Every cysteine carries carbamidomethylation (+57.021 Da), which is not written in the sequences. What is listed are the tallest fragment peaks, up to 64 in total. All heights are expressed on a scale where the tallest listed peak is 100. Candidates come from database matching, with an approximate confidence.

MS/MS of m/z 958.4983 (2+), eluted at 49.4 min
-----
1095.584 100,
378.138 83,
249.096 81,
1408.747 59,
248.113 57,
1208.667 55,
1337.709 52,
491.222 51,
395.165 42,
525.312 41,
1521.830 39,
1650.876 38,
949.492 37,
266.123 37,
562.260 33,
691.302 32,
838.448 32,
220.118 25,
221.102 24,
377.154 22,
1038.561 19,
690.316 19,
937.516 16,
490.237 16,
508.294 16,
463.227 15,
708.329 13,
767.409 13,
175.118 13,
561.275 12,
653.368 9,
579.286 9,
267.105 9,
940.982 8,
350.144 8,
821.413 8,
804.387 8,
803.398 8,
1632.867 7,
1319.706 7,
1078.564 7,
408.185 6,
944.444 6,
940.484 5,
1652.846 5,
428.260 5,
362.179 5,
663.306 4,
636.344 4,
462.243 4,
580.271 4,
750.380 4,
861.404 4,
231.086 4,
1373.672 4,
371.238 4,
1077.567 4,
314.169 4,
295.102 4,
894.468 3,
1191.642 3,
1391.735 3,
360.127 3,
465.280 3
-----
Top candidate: QHELAELGTVANQPGPVR (99%)
Molecular formula: C82H134N26O27
Monoisotopic mass: 1914.9912 Da
Error: -4.8 ppm
Cleavages seen: 16 of 17
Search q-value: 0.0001
Protein match: DUF3209 domain-containing protein (NITMOv2_1591, A0A0K2GAP3)
Neutral mass: 1914.982 Da
Identified fragments:
| m/z | ion |
|---|---|
| 175.118 | y1 |
| 248.113 | b2-H2O |
| 249.096 | b2-NH3 |
| 266.123 | b2 |
| 267.105 | internal HE |
| 314.169 | internal ELA |
| 371.238 | y3 |
| 377.154 | b3-H2O |
| 378.138 | b3-NH3 |
| 395.165 | b3 |
| 428.260 | y4 |
| 491.222 | b4-NH3 |
| 525.312 | y5 |
| 561.275 | b5-H2O |
| 562.260 | b5-NH3 |
| 579.286 | b5 |
| 636.344 | y6-NH3 |
| 653.368 | y6 |
| 690.316 | b6-H2O |
| 691.302 | b6-NH3 |
| 708.329 | b6 |
| 750.380 | y7-NH3 |
| 767.409 | y7 |
| 803.398 | b7-H2O |
| 804.387 | b7-NH3 |
| 821.413 | b7 |
| 838.448 | y8 |
| 861.404 | b8-NH3 |
| 894.468 | y17++ |
| 937.516 | y9 |
| 949.492 | p-H2O++ |
| 1038.561 | y10 |
| 1077.567 | y11-H2O |
| 1095.584 | y11 |
| 1191.642 | y12-NH3 |
| 1208.667 | y12 |
| 1319.706 | y13-H2O |
| 1337.709 | y13 |
| 1373.672 | b13-H2O |
| 1408.747 | y14 |
| 1521.830 | y15 |
| 1632.867 | y16-H2O |
| 1650.876 | y16 |

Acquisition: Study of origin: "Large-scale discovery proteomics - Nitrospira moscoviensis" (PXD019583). Sample source (organism): Nitrospira moscoviensis. Conditions of this sample: run type: fraction series; strain: M-1; genome: NZ_CP011801.1; material: cells; medium: NOB mineral salts medium with nitrite; setting: membrane bioreactor, steady state; extract: soluble protein fraction, high pH reversed-phase fractionated; fraction: high pH fraction 4. Digestion protease: trypsin. Source instrument: Q Exactive.